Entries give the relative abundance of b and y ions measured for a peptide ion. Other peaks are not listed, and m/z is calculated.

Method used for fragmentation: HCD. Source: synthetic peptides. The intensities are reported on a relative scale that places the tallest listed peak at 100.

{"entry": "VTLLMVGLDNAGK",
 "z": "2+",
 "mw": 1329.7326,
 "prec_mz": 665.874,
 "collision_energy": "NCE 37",
 "peaks": {"147.113": [8, "y1"], "201.123": [41, "b2"], "204.134": [25, "y2"], "275.171": [25, "y3"], "314.207": [27, "b3"], "389.214": [48, "y4"], "427.292": [14, "b4"], "504.241": [40, "y5"], "558.332": [4, "b5"], "617.325": [17, "y6"], "674.347": [100, "y7"], "773.415": [67, "y8"], "904.456": [58, "y9"], "1017.540": [24, "y10"], "1130.624": [7, "y11"], "1231.672": [2, "y12"]}}

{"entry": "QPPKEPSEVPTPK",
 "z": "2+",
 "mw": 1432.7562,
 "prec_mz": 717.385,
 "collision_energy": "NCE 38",
 "peaks": {"147.113": [22, "y1"], "244.166": [100, "y2"], "345.213": [4, "y3"], "442.266": [27, "y4"], "541.334": [4, "y5"], "653.356": [4, "y12²⁺"], "854.462": [36, "y8"], "983.504": [6, "y9"], "1208.652": [18, "y11"]}}

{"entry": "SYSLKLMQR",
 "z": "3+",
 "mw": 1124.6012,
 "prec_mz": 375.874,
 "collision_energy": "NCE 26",
 "peaks": {"175.119": [26, "y1"], "251.103": [12, "b2"], "303.178": [10, "y2"], "338.202": [48, "y5²⁺"], "394.744": [13, "y6²⁺"], "434.218": [51, "y3"], "438.260": [100, "y7²⁺"], "519.792": [18, "y8²⁺"], "547.302": [99, "y4"], "675.397": [68, "y5"], "875.513": [2, "y7"]}}